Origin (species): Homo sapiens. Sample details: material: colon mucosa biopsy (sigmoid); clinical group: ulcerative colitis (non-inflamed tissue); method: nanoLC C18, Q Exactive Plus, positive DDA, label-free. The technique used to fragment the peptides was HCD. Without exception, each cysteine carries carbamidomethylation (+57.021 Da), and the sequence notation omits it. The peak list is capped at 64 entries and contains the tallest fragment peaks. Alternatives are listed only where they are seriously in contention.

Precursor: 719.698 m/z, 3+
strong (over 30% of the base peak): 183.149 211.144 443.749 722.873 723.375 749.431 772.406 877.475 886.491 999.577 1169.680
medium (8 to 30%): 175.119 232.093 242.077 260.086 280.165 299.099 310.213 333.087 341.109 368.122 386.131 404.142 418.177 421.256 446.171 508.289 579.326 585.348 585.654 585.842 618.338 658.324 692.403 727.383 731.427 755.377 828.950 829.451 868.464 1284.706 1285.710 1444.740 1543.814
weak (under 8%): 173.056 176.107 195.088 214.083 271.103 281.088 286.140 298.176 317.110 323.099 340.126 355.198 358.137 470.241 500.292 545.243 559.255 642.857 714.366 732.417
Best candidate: GDSGSPLVCN(+0.98)GLIHGIASFVR 99%
Chemical formula: C93H149N27O30S | Intensity explained: 84% | Protein: Neutrophil elastase (ELANE, P08246) | Protein positions: 200-220 | Taxon: Homo sapiens
Assigned peaks: 886.491 y(8); 749.431 y(7); 211.144 internal-PL; 877.475 y(16)^2; 183.149 internal-PL-28; 772.406 y(14)^2; 723.375 y(13)^2 iso1; 999.577 y(9); 443.749 y(8)^2; 722.873 y(13)^2; 1169.680 y(11); 579.326 y(5); 1444.740 y(13); 386.131 b(5)-18; 446.171 internal-CN(+0.98)GL; 175.119 y(1); 333.087 internal-CN(+0.98)G; 404.142 b(5); 585.348 y(11)^2; 299.099 b(4)-18; 242.077 b(3)-18; 260.086 b(3); 829.451 y(15)^2 iso1; 310.213 internal-PLV; 1285.710 y(12) iso1; 828.950 y(15)^2; 1284.706 y(12); 508.289 y(4); 692.403 y(6); 731.427 y(7)-18; 1543.814 y(14); 232.093 a(3); 280.165 internal-SPL-18; 421.256 y(3); 173.056 b(2); 642.857 y(12)^2; 500.292 y(9)^2; 470.241 internal-PLVC; 714.366 y(13)-17^2; 298.176 internal-SPL; 195.088 internal-HG; 355.198 internal-GSPL; 286.140 internal-N(+0.98)GL; 317.110 b(4)